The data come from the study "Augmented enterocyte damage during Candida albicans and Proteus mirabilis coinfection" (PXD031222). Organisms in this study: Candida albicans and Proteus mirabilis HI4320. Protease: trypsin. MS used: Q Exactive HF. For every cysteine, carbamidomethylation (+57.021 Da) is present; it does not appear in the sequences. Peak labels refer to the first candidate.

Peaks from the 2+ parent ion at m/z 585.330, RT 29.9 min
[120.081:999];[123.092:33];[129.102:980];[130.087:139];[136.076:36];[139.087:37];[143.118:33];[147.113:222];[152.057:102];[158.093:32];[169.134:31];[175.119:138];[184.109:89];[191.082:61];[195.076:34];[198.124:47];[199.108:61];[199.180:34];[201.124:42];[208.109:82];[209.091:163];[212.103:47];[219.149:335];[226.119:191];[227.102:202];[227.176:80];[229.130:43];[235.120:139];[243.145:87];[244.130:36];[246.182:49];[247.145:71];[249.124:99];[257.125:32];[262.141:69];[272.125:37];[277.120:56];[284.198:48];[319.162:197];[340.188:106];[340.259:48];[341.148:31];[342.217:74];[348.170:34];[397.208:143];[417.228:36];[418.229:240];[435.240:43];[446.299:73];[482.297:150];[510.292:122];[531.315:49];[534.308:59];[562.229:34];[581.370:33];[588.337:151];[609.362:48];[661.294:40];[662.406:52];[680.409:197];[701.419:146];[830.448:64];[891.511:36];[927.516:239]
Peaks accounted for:
| m/z | ion |
|---|---|
| 147.11 | y1 |
| 262.14 | y2 |
| 319.16 | y3 |
| 418.23 | y4 |
| 531.32 | y5 |
| 588.34 | y6 |
| 701.42 | y7 |
| 927.52 | y9 |
| 243.15 | b2 |
| 129.10 | y1-H2O |
| 130.09 | y1-NH3 |
| 244.13 | y2-H2O |
| 226.12 | b2-NH3 |
| 272.13 | int(VGD) |
| 284.20 | int(LGI) |
| 340.19 | int(PEL) |
| 341.15 | int(NPE) |
| 397.21 | int(PELG) |
| 510.29 | int(PELGI) |
| 609.36 | int(PELGIV) |
Top candidate: KNPELGIVGDK
Probability correct: 0.99
Elemental formula: C51H88N14O17
Explained intensity: 44%
Bond coverage: 8 of 10
From protein: Arginine ABC transporter, substrate-binding protein (artI, B4ET20)
Position in protein: 186-196
Taxon: Proteus mirabilis
Order not shown by the fragments: K1-N2, P3-E4